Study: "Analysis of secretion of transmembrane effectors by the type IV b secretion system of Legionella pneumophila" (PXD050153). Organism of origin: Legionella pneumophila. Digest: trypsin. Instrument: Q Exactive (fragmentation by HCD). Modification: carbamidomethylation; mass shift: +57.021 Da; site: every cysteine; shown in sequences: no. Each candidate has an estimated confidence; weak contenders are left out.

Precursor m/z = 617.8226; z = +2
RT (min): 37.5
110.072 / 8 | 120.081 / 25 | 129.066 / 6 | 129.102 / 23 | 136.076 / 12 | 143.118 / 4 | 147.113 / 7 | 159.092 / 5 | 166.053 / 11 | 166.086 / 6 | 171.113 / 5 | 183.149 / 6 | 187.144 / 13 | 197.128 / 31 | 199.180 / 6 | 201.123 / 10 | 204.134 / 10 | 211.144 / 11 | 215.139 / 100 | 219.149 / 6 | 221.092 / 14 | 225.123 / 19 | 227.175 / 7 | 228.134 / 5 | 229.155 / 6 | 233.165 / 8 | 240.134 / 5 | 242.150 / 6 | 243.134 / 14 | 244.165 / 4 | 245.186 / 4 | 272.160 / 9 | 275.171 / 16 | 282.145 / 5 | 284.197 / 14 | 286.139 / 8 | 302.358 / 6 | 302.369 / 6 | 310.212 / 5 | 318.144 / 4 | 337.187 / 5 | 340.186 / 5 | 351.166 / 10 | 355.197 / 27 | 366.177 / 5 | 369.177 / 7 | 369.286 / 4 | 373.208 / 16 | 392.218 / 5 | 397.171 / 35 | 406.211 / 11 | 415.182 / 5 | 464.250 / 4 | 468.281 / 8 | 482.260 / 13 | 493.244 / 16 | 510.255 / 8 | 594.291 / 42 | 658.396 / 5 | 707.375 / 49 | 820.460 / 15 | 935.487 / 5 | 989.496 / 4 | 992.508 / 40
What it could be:
- EIGDILTSMAGK, 50%
- ELGDILTSMAGK, 50%
Ion assignments (top candidate): 129.066 int(AG), 129.102 y1-18, 143.118 int(IG-28), 147.113 y1, 171.113 int(IG), 199.180 int(IL-28), 204.134 y2, 215.139 a2, 225.123 b2-18, 227.175 int(IL), 243.134 b2, 272.160 a3, 275.171 y3, 282.145 b3-18, 286.139 int(IGD), 397.171 b4-18, 406.211 y4, 415.182 b4, 493.244 y5, 510.255 b5-18, 594.291 y6, 707.375 y7, 820.460 y8, 935.487 y9, 992.508 y10